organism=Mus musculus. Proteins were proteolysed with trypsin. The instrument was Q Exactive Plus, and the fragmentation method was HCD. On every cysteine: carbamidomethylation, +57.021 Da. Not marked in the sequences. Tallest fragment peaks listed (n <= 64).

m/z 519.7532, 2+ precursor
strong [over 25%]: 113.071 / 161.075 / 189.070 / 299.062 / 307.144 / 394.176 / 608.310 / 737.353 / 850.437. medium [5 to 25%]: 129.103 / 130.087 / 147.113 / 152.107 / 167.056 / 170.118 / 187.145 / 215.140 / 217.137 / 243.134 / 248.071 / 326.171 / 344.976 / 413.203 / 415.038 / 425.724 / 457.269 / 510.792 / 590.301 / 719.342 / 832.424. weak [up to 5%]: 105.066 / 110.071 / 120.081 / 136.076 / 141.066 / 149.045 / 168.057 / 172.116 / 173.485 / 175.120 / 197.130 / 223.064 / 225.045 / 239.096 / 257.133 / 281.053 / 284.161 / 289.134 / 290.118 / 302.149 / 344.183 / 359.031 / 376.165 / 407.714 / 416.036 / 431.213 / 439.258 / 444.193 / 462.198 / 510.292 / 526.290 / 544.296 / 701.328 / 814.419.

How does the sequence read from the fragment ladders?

Neutral precursor mass: 1037.492 Da, from m/z 519.7532 at charge 2+.

y ions: C-terminus first, starting mass water plus a proton (19.018):
y1 147.113: +128.095 = K
y2 307.144: +160.031 = C(+57.02)
y3 394.176: +87.032 = S
y(n) 608.310: +214.134 = a gap that fits L/I + T (order open)
y(n) 737.353: +129.043 = E
y(n) 850.437: +113.084 = L/I
Delta mass, final y ion to intact peptide (MH+): 188.06 = a gap that fits G + M, or S + T (order open)

The steps fix [188.06]LE[214.134]SCK, where a mass stands for residues that they leave open. L stands for leucine or isoleucine, which have the same mass.

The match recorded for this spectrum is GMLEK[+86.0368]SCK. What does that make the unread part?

188.06 = GM (calculated 188.062)
214.134 = K[+86.0368] (calculated 214.132)
Calculated mass 1037.489 Da; observed 1037.492 Da.

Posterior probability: 90%
Fragment ions:
y1-H2O	129.103
y1-NH3	130.087
y1	147.113
a2	161.075
b2	189.070
int LE-CO	215.140
int LE	243.134
int SC	248.071
y2-H2O	289.134
y2-NH3	290.118
y2	307.144
int EK[+86.0368]-H2O	326.171
int EK[+86.0368]	344.183
y3-H2O	376.165
y3	394.176
int EK[+86.0368]S-H2O	413.203
y6++	425.724
int EK[+86.0368]S	431.213
int LEK[+86.0368]-H2O	439.258
int LEK[+86.0368]	457.269
int LEK[+86.0368]S	544.296
y4-H2O	590.301
y4	608.310
y5-H2O	719.342
y5	737.353
y6-H2O	832.424
y6	850.437